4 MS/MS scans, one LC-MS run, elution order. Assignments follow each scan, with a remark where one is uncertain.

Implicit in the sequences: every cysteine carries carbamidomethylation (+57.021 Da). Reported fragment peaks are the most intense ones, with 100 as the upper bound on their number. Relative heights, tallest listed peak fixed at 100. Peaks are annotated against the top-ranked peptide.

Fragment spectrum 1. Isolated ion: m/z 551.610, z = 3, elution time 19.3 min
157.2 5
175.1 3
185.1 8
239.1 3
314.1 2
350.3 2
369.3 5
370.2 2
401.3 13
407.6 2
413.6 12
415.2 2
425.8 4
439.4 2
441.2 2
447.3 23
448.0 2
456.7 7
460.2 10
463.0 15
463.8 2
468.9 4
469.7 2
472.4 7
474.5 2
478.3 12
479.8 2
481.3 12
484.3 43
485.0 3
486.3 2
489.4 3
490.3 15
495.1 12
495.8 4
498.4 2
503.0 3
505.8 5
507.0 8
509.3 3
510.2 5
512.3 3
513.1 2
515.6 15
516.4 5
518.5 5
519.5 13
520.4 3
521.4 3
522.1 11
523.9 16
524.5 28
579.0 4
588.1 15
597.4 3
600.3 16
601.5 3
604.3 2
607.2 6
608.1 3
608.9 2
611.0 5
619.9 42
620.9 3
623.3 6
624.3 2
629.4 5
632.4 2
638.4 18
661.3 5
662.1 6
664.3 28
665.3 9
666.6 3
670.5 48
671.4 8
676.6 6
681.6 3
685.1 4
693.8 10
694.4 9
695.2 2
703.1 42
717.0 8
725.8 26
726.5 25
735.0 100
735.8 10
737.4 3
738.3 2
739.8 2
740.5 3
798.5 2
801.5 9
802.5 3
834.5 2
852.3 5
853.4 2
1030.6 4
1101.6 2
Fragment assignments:
m/z 175.1: y1
m/z 460.2: y4
m/z 607.2: y5
m/z 664.3: y6
m/z 801.5: y7
m/z 401.3: y7(2+)
m/z 1030.6: y9
m/z 1101.6: y10
m/z 619.9: y11(2+)
m/z 413.6: y11(3+)
m/z 670.5: y12(2+)
m/z 447.3: y12(3+)
m/z 735.0: y13(2+)
m/z 490.3: y13(3+)
m/z 185.1: b2
m/z 314.1: b3
m/z 415.2: b4
m/z 623.3: b6
m/z 852.3: b8
m/z 495.1: b9(2+)
m/z 523.9: b10(2+)
m/z 597.4: b11(2+)
m/z 725.8: y13-H2O(2+)
m/z 608.1: y5 13C
m/z 624.3: b6 13C
m/z 665.3: y6 13C
m/z 802.5: y7 13C
m/z 853.4: b8 13C
Best hit: AIETHATQHGM(+15.99)SVVR
Certainty: 0.99
Mods: oxidation on M11
Bond coverage: 10 of 14
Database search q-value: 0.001

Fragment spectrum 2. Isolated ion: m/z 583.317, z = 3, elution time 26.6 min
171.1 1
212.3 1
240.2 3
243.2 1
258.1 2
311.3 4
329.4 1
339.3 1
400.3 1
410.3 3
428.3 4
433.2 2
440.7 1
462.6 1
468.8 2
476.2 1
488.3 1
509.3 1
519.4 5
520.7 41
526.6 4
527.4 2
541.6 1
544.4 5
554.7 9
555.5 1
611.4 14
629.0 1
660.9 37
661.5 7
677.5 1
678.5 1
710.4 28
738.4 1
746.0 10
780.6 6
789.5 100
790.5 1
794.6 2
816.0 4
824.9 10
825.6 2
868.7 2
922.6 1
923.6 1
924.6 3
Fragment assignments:
m/z 468.8: y9(2+)
m/z 519.4: y10(2+)
m/z 554.7: y11(2+)
m/z 611.4: y12(2+)
m/z 660.9: y13(2+)
m/z 710.4: y14(2+)
m/z 746.0: y15(2+)
m/z 789.5: y16(2+)
m/z 824.9: y17(2+)
m/z 258.1: b3
m/z 428.3: b5
m/z 780.6: y16-H2O(2+)
m/z 816.0: y17-H2O(2+)
m/z 240.2: b3-H2O
m/z 311.3: b4-H2O
m/z 410.3: b5-H2O
Best hit: VASAVVIATAGTGAEM(+15.99)KR
Certainty: 0.99
Mods: oxidation on M16
Bond coverage: 9 of 17
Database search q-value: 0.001

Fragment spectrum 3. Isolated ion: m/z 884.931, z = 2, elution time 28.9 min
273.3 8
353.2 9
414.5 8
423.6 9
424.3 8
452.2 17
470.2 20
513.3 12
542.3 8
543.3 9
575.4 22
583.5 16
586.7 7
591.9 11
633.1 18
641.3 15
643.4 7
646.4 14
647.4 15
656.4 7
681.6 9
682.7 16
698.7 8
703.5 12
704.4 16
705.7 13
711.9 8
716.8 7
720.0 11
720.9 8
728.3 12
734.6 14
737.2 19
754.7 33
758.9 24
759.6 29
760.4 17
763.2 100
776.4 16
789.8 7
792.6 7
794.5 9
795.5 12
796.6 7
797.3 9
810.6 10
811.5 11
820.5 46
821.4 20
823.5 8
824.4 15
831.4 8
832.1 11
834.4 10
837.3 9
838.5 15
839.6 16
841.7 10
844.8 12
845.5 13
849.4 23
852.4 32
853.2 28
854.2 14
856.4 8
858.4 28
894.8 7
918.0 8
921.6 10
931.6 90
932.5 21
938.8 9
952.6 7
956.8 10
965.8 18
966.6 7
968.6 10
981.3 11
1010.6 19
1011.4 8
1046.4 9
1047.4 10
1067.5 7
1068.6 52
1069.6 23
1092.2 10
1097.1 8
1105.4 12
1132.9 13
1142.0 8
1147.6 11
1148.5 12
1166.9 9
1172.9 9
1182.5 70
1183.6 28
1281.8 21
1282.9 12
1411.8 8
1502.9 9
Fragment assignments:
m/z 575.4: y5
m/z 646.4: y6
m/z 759.6: y7
m/z 931.6: y9
m/z 1068.6: y10
m/z 1182.5: y11
m/z 591.9: y11(2+)
m/z 1281.8: y12
m/z 734.6: y14(2+)
m/z 763.2: y15(2+)
m/z 838.5: b8
m/z 1010.6: b10
m/z 470.2: b5-H2O
m/z 820.5: y16(2+) or b8-H2O
m/z 760.4: y7 13C
m/z 932.5: y9 13C
m/z 1011.4: b10 13C
m/z 1069.6: y10 13C
m/z 1183.6: y11 13C
m/z 1282.9: y12 13C
Best hit: EDGSVVNHGDLATLEGR
Certainty: 0.99
Mods: none
Bond coverage: 9 of 16
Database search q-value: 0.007

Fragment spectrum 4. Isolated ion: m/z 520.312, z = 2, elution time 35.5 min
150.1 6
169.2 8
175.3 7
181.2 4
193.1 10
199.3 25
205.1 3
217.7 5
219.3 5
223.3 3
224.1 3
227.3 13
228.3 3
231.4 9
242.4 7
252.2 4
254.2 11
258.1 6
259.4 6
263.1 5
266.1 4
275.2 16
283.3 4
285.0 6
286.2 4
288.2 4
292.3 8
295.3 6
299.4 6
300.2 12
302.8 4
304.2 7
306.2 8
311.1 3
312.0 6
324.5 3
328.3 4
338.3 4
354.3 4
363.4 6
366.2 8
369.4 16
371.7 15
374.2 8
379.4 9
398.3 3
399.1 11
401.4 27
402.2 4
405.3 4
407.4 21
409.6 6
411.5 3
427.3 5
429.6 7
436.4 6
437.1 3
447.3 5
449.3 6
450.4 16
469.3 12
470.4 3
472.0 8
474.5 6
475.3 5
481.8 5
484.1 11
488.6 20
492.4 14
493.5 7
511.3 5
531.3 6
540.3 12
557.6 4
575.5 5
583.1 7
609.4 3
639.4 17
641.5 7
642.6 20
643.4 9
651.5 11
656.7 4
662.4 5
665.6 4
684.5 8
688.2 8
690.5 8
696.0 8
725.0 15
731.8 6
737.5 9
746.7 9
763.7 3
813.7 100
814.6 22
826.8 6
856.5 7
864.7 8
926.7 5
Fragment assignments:
m/z 175.3: y1
m/z 304.2: y2
m/z 401.4: y3
m/z 813.7: y7
m/z 407.4: y7(2+)
m/z 926.7: y8
m/z 227.3: b2
m/z 639.4: b6
m/z 379.4: b4-H2O
m/z 199.3: a2
m/z 814.6: y7 13C
Best hit: LIGLEIPER
Certainty: 0.80
Other contenders: none of these, 0.20

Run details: Sample details: organism: Myxococcus xanthus; strain: DK1622; material: cell envelope. The protease here was trypsin. Fragment spectra were generated by CID and measured on LTQ Orbitrap Elite. Expect fragment mass errors of up to 0.5 m/z.